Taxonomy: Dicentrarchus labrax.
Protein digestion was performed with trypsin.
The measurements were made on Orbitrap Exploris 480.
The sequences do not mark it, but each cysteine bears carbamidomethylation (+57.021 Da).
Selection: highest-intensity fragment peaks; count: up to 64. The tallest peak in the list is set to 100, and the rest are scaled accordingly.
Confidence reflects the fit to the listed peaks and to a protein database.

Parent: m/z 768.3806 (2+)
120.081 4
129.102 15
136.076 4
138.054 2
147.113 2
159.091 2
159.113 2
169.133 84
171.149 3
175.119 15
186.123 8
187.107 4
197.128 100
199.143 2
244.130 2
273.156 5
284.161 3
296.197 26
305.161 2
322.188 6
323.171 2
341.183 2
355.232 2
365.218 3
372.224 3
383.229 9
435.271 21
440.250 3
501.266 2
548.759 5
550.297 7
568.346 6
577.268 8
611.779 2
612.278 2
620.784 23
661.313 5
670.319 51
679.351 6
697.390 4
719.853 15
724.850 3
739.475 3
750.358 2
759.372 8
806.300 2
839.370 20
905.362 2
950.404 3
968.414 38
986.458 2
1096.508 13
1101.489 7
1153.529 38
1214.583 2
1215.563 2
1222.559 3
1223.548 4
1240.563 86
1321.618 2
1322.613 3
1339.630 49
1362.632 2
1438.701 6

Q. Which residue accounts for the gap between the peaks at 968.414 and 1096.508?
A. Between the peaks lies a gap of 128.094, matching lysine (K), for which the residue mass is 128.095.

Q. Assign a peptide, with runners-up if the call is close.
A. PVVSGKECEDIFR [0.99]

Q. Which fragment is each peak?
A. 197.128 b(2), 1240.563 y(10), 169.133 a(2), 670.319 y(11)^2, 1339.630 y(11), 968.414 y(7), 1153.529 y(9), 296.197 b(3), 620.784 y(10)^2, 435.271 y(3), 839.370 y(6), 719.853 y(12)^2, 175.119 y(1), 1096.508 y(8), 383.229 b(4), 759.372 precursor-18^2, 577.268 y(9)^2, 186.123 internal GK, 1101.489 b(10), 550.297 y(4), 322.188 y(2), 1438.701 y(12), 568.346 b(6), 273.156 internal SGK, 661.313 y(11)-18^2, 548.759 y(8)^2, 187.107 internal VS, 697.390 b(7), 120.081 Imm-F, 1222.559 y(10)-18, 950.404 y(7)-18, 1322.613 y(11)-17, 440.250 b(5), 171.149 internal VV-28, 365.218 b(4)-18, 372.224 internal VSGK, 305.161 y(2)-17, 1321.618 y(11)-18, 355.232 a(4), 199.143 internal VV, 244.130 internal VSG, 986.458 b(9), 612.278 y(10)-18^2+i, 611.779 y(10)-18^2, 159.113 internal VS-28

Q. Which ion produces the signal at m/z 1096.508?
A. The peak at m/z 1096.508 belongs to y(8), i.e. the last 8 residues (KECEDIFR), charge 1+.

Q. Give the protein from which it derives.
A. Fibrinogen beta chain (fgb, A0A8C4DSN1), residues 237 to 249.

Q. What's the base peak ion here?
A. The m/z 197.128 peak is b(2), meaning the first 2 residues (PV), charge 1+.